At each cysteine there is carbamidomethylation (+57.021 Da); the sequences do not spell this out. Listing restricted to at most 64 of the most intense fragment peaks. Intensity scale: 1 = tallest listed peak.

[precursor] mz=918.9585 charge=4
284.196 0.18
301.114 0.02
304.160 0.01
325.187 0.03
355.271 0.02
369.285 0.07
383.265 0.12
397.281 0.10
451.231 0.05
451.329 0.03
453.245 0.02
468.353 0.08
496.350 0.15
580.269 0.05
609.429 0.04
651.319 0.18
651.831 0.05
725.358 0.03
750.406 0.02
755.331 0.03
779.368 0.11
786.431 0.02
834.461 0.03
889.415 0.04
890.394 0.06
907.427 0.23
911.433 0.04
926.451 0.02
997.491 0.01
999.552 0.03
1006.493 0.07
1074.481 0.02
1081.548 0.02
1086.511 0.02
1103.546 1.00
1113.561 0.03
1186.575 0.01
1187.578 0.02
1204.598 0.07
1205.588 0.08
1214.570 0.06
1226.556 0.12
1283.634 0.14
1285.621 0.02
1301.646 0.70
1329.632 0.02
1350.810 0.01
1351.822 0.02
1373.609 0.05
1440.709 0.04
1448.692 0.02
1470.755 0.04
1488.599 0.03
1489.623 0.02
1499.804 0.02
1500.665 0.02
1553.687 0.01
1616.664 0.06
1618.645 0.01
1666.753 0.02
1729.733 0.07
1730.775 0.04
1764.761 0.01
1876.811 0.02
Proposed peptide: LGLLVIQDM[Oxidation]PSMRPAASQANDFPTPVQQAEFER [high, 95%]
Precursor mass error: -0.7 ppm
Protein: Glycoside hydrolase family 2 protein (SMACR_00262, A0A8S9A1G0)
Residues: 450-482
Order not shown by the fragments: L1-L3, Q7-M9, P10-R13, P14-D21, E32-R33
Fragment annotation: 284.196 = b3; 301.114 = AND internal; 304.160 = y2; 325.187 = PVQ internal; 369.285 = a4; 383.265 = GLLV internal; 397.281 = b4; 451.231 = y3; 453.245 = PVQQ internal; 468.353 = a5; 496.350 = b5; 580.269 = y4; 609.429 = b6; 651.319 = y5; 779.368 = y6; 889.415 = y7-18; 890.394 = y7-17; 907.427 = y7; 999.552 = b9; 1006.493 = y8; 1086.511 = y9-17; 1103.546 = y9; 1186.575 = b22^2; 1187.578 = y10-17; 1204.598 = y10; 1283.634 = y11-18; 1285.621 = b24^2; 1301.646 = y11; 1448.692 = y12; 1470.755 = b13

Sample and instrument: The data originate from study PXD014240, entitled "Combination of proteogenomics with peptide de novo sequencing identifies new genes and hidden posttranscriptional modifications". Material from Sordaria macrospora was analysed. Cleaved with trypsin.